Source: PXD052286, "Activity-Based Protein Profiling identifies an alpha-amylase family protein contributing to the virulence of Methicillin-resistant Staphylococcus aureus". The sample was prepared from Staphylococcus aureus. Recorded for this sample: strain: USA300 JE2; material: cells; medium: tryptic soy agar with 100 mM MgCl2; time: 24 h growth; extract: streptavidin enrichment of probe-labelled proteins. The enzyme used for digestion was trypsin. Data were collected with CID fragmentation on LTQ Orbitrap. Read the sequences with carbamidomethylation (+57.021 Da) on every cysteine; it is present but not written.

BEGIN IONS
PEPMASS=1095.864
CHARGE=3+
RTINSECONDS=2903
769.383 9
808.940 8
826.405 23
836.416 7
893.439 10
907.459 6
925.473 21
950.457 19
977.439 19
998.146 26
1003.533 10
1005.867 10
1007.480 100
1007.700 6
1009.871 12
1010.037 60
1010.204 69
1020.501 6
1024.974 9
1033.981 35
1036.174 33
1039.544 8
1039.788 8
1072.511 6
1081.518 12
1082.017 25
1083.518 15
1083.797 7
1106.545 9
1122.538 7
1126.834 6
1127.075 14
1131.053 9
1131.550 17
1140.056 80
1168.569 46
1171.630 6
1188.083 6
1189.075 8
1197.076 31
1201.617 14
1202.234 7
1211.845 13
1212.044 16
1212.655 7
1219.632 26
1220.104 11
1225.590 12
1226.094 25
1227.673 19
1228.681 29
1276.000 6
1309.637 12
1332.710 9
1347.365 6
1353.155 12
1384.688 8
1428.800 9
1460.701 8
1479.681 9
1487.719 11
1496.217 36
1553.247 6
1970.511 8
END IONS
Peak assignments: y9 = 836.42 | y10 = 893.44 | y11 = 950.46 | y12 = 1007.48 | y13 = 1106.55 | y14 = 1219.63 | y15 = 1332.71 | b18^2+ = 977.44 | b19^2+ = 1033.98 | b21^2+ = 1140.06 | b22^2+ = 1168.57 | b23^2+ = 1197.08 | b24^2+ = 1225.59 | b26^2+ = 1309.64 | b27^2+ = 1353.16 | b30^2+ = 1460.70 | b31^2+ = 1496.22 | y14-H2O = 1201.62 | b19-H2O^2+ = 1024.97 | b20-H2O^2+ = 1081.52 | b20-NH3^2+ = 1082.02 | b21-H2O^2+ = 1131.05 | b21-NH3^2+ = 1131.55 | b23-H2O^2+ = 1188.08 | b24^2+ isotope = 1226.09
Likeliest peptide: LGSTADASEFENKEPYDVLIVGGGPASGSAAIY
Confidence: 90%
PTMs: none | Theoretical neutral mass: 3284.5725 Da | Intensity explained: 52% | Backbone bonds with an ion: 11 of 32 | Protein match: Alkyl hydroperoxide reductase subunit F (ahpF, P66012) | Protein positions: 191-223 | Observed mass: 3284.570 Da | Peptide ends: one end was not made by the enzyme